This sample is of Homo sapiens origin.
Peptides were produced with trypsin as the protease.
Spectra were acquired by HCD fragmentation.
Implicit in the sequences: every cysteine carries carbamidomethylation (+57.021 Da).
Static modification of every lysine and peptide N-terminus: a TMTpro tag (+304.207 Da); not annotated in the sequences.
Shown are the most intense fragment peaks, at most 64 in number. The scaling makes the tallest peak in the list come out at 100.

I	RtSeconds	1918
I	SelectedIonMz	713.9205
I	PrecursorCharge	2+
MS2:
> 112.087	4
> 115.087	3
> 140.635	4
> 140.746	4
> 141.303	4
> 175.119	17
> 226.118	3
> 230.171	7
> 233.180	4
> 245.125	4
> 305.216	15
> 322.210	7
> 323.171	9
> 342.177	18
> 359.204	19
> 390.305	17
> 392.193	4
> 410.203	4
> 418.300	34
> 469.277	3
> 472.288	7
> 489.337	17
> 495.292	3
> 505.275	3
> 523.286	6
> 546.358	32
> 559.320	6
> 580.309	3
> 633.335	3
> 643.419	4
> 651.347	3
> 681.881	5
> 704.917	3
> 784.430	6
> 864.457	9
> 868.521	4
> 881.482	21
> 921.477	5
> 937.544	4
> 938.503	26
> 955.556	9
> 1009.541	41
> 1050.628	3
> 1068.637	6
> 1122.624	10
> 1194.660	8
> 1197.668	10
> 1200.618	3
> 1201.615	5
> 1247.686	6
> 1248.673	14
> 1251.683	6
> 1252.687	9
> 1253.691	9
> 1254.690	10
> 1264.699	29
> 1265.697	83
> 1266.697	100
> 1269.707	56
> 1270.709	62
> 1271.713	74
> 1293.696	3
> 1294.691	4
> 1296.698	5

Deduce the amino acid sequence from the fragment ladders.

For the precursor at m/z 713.9205 in charge state 2+, the neutral mass is 1425.826 Da.

y series, C-terminal end first, starting from the mass of water plus a proton (19.018):
y1 175.119: +156.101 = R
y3 359.204: +184.085 = maybe P + S; order not shown
y4 472.288: +113.084 = L/I
y5 559.320: +87.032 = S
y7 784.430: +225.110 = maybe P + Q; order not shown
y8 881.482: +97.052 = P
y9 938.503: +57.021 = G
y10 1009.541: +71.038 = A
From the last y ion to the intact peptide (MH+): 417.29 = L/I with the terminal +304.21

Take a proton (1.007) as the start and read the b series from the N-terminus:
b1 418.300: +417.293 = L/I with the terminal +304.21
b2 489.337: +71.037 = A
b3 546.358: +57.021 = G
b ion 868.521: +322.163 = an unassigned stretch
b ion 955.556: +87.035 = S
b ion 1068.637: +113.081 = L/I
Interval from the last b ion to the full peptide (MH+ less H2O): 340.19 = an unassigned stretch

The steps fix LAGP[225.110]SL[184.085]R, where a mass stands for residues that they leave open. I and L are not distinguished.

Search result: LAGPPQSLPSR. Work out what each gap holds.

PQ accounts for the 225.110 gap (calc. 225.111).
PS accounts for the 184.085 gap (calc. 184.085).
Its calculated mass is 1425.826 Da, and the precursor gives 1425.826.

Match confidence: 0.99
What each peak is: immonium R-NH3 = 112.087, y1 = 175.119, int(AGP) = 226.118, y2-NH3 = 245.125, intact tag = 305.216, int(PPQ) = 323.171, y3-NH3 = 342.177, y3 = 359.204, a1 = 390.305, int(PPQS) = 410.203, b1 = 418.300, y4 = 472.288, b2 = 489.337, y10²⁺ = 505.275, int(PPQSL) = 523.286, b3 = 546.358, y5 = 559.320, p-H2O²⁺ = 704.917, y7 = 784.430, y8-NH3 = 864.457, b6 = 868.521, y8 = 881.482, y9-NH3 = 921.477, b7-H2O = 937.544, y9 = 938.503, b7 = 955.556, y10 = 1009.541, b8-H2O = 1050.628, b8 = 1068.637